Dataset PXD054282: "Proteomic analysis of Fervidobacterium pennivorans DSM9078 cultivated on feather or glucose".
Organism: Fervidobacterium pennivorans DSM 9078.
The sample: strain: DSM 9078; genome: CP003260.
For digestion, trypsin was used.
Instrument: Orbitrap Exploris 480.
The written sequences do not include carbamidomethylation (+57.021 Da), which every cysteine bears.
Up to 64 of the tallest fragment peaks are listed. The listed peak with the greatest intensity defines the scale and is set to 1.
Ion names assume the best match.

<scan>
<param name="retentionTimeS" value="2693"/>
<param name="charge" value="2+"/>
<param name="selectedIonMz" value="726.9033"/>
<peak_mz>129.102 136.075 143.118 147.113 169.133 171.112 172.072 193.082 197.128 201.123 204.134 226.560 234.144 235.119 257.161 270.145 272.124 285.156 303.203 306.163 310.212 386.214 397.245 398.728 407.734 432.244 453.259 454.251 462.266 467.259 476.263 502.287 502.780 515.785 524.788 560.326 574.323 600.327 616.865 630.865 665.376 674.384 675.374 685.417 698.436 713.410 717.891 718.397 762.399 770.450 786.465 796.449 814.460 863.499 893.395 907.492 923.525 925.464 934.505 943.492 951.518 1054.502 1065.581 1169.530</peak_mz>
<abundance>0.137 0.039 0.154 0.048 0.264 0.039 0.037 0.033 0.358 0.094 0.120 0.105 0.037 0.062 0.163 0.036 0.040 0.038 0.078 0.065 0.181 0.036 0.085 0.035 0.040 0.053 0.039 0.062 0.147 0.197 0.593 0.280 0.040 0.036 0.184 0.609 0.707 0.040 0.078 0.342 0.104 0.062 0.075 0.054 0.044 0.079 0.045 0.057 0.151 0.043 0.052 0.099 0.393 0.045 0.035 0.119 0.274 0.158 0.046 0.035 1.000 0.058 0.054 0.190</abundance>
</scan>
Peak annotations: 193.082 -> y2 | 306.163 -> y3 | 502.287 -> y5 | 600.327 -> b5 | 713.410 -> b6 | 814.460 -> b7 | 407.734 -> b7²⁺ | 951.518 -> b8 | 476.263 -> b8²⁺ | 524.788 -> b9²⁺ | 574.323 -> b10²⁺ | 630.865 -> b11²⁺ | 674.384 -> b12²⁺ | 796.449 -> b7-H2O | 398.728 -> b7-H2O²⁺ | 467.259 -> b8-H2O²⁺ | 515.785 -> b9-H2O²⁺ | 665.376 -> b12-H2O²⁺ | 685.417 -> a6 | 786.465 -> a7 | 923.525 -> a8 | 717.891 -> prec-H2O²⁺ | 169.133 -> internal PV-CO | 197.128 -> internal PV | 201.123 -> internal LS | 235.119 -> internal HP | 310.212 -> internal PVL | 397.245 -> internal PVLS | 718.397 -> prec-H2O²⁺ isotope
Call: RVIACITHPVLSS [secure, 99%]
Modified residues: only the fixed ones; Chemical formula: C63H109N19O18S; Calculated mass: 1451.7919 Da; Mass error: +0.1 ppm; Cleavages seen: 8 of 12; Protein match: Ribose-phosphate pyrophosphokinase (prs, H9UBV1); Protein positions: 247-259; Protein's organism: Fervidobacterium pennivorans; Order not shown by the fragments: R1-C5